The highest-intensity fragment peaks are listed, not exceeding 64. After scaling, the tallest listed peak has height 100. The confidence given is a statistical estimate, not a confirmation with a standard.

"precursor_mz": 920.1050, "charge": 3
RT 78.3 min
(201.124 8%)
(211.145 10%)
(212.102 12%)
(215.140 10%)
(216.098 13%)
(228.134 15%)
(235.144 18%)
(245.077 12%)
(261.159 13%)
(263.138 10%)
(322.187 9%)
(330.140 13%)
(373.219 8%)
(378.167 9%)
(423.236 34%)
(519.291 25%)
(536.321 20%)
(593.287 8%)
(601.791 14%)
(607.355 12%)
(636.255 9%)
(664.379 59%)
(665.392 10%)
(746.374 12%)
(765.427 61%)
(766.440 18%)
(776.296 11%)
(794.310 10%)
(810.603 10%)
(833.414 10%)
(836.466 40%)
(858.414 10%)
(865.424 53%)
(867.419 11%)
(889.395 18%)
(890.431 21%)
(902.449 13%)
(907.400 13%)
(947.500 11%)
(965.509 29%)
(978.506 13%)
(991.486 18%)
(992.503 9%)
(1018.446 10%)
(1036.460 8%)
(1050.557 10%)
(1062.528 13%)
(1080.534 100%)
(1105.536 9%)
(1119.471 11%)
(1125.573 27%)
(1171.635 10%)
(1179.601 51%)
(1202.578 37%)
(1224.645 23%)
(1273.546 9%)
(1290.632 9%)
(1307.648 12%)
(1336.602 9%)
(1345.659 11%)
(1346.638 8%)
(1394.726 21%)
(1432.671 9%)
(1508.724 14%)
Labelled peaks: 215.140 -> internal TI; 216.098 -> internal SQ; 228.134 -> internal IN; 235.144 -> a2; 245.077 -> internal DE; 263.138 -> b2; 322.187 -> y2; 330.140 -> internal NSQ; 378.167 -> b3; 423.236 -> y3; 519.291 -> y4-NH3; 536.321 -> y4; 607.355 -> y5; 636.255 -> b5; 664.379 -> y6; 765.427 -> y7; 794.310 -> b7; 836.466 -> y8; 889.395 -> b8-H2O; 907.400 -> b8; 947.500 -> y9-H2O; 965.509 -> y9; 1018.446 -> b9-H2O; 1036.460 -> b9; 1062.528 -> y10-H2O; 1080.534 -> y10; 1119.471 -> b10-H2O; 1179.601 -> y11; 1290.632 -> y12-NH3; 1307.648 -> y12; 1508.724 -> y14
Suggested sequence: VYDEEGTIETINSQVDEATGAITFR
Conf.: 0.99
Modifications: none
Molecular formula: C118H184N30O46
Calculated monoisotopic mass: 2757.2981 Da
Mass error: -1.8 ppm
Explained intensity: 59%
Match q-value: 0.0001
Measured neutral mass: 2757.293 Da

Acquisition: Species: Maribacter sp. MAR_2009_72. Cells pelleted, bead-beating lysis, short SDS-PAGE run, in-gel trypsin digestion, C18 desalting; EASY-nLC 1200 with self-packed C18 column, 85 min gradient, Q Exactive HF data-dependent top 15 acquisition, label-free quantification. Sample details: strain: MAR_2009_72 (DSM 29384); material: cells; medium: HaHa_100V with 0.3 g/L casamino acids; treatment: galactose; dose: 2 g/L; time: harvest at OD600 0.25. The protein sample was treated with trypsin for digestion. Peptides were fragmented with HCD and the spectra were recorded on Q Exactive HF.